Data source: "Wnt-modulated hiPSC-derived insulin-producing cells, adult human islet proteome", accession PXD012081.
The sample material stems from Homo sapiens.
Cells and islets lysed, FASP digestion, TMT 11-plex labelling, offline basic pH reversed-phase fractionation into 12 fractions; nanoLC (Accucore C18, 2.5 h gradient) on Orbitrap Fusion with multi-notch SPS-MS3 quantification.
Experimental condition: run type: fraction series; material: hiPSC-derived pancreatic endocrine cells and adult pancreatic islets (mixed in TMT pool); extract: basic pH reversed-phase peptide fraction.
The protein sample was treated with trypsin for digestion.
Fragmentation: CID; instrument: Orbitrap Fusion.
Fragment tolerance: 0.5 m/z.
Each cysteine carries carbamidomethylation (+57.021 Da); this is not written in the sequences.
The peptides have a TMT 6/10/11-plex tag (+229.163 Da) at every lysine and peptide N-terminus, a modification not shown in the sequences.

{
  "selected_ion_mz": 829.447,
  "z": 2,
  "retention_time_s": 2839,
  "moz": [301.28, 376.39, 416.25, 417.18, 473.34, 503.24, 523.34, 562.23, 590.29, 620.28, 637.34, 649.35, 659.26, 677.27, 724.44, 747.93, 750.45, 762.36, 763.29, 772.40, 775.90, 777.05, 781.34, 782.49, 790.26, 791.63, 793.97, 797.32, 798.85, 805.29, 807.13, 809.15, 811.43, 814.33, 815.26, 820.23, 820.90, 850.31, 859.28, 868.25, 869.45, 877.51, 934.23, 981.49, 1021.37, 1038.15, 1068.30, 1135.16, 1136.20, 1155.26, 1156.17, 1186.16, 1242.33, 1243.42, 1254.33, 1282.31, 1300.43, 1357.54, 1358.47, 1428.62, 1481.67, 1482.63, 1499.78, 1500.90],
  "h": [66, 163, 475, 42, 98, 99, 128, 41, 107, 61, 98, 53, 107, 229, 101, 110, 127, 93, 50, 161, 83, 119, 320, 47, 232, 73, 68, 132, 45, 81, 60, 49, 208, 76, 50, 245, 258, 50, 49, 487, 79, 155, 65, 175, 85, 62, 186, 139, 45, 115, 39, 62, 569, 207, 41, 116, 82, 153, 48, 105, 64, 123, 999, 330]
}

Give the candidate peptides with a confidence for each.
#1 ADSSSISGSNFK: high, 99%

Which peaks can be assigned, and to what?
- 301.28: b1
- 376.39: y1
- 416.25: b2
- 417.18: b2 13C
- 503.24: b3
- 523.34: y2
- 562.23: a4
- 590.29: b4
- 620.28: y3-NH3
- 637.34: y3
- 649.35: a5
- 659.26: b5-H2O
- 677.27: b5
- 724.44: y4
- 772.40: b6-H2O
- 781.34: y5
- 782.49: y5 13C
- 790.26: b6
- 820.23: prec-H2O 2+
- 850.31: y6-H2O
- 859.28: b7-H2O
- 868.25: y6
- 869.45: y6 13C
- 877.51: b7
- 934.23: b8
- 981.49: y7
- 1021.37: b9
- 1068.30: y8
- 1155.26: y9
- 1156.17: y9 13C
- 1242.33: y10
- 1243.42: y10 13C
- 1282.31: b11
- 1357.54: y11
- 1358.47: y11 13C

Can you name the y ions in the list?
y1, y2, y3, y4, y5, y6, y7, y8, y9, y10 and y11.